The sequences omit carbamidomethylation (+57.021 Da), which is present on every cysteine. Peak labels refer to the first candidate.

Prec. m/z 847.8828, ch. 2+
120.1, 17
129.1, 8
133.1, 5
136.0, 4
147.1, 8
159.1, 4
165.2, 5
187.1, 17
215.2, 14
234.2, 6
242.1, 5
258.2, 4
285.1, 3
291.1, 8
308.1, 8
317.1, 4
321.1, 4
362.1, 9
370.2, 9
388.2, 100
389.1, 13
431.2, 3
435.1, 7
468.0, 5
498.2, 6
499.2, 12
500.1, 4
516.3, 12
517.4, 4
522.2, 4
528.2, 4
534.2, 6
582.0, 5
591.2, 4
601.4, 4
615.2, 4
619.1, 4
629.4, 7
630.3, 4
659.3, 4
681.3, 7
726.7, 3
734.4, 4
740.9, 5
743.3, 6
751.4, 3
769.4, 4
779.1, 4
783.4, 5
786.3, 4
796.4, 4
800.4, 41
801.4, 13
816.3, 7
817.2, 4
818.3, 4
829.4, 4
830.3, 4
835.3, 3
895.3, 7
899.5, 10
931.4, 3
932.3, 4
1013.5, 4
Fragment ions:
ion	m/z
y1 +K	147.1
y2 +S	234.2
y3 +G	291.1
y4 +P	388.2
y5 +Q	516.3
y6 +L	629.4
y7 +N	743.3
y8 +G	800.4
y9 +V	899.5
y10 +N	1013.5
b2 +DV	215.2
b3 +F	362.1
b4 +C	522.2
b6 +CN	796.4
b7 +V	895.3
y1-H2O	129.1
y4-H2O	370.2
y5-NH3	499.2
y8-NH3	783.4
b6-NH3	779.1
a2	187.1
Imm-F	120.1
y4 M+1	389.1
y5-NH3 M+1	500.1
y5 M+1	517.4
y8 M+1	801.4
Plausible peptides:
  DVFCCNVGNLQPGSK, high
Intensity explained: 67%
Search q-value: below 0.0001
Order not shown by the fragments: D1-V2

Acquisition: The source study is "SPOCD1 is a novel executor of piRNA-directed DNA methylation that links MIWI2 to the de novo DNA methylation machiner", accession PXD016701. Sample species: Mus musculus. The sample: material: foetal testis; time: embryonic day 16.5; genotype: Spocd1 HA-tagged (Spocd1HA/+); treatment: benzonase; extract: anti-HA immunoprecipitation. Proteins were digested with trypsin. These are HCD spectra acquired on Orbitrap Fusion Lumos. Fragment tolerance: 0.5 m/z.